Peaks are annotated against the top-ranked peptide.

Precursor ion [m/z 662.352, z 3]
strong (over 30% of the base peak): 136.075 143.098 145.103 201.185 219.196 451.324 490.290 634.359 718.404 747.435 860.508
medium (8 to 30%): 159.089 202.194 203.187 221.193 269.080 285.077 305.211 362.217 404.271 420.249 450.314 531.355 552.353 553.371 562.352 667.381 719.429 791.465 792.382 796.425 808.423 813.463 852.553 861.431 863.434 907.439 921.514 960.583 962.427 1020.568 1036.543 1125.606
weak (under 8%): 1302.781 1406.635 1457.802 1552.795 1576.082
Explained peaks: {"y1": 451.324, "y4": 813.463, "b2": 490.290, "b4": 634.359, "b5": 747.435, "b6": 860.508, "y2-NH3": 562.352, "imm. Y": 136.075, "tag ion": 305.211}
Candidate peptides:
1. (itraq8)-GQSGIIYC(mmts)FSQK(itraq8)	0.98
Modified residues: an iTRAQ 8-plex tag on the N-terminus, methylthio (MMTS) blocking on C8 and an iTRAQ 8-plex tag on K12; Elemental formula: C74[13C]14H141N21[15N]2O24S2; Calculated monoisotopic mass: 1984.0372 Da; Share of listed intensity explained: 38%; Backbone bonds with an ion: 6 of 11; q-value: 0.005; Protein: ATP-dependent DNA helicase Q1 (RECQL, P46063); Position in protein: 314-325; Taxon: Homo sapiens; Observed mass: 1984.034 Da

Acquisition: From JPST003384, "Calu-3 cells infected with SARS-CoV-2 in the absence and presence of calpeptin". The sample was prepared from Homo sapiens. Sample details: strain: Calu-3; material: cells. Protein digestion was performed with trypsin. The instrument was TripleTOF 5600.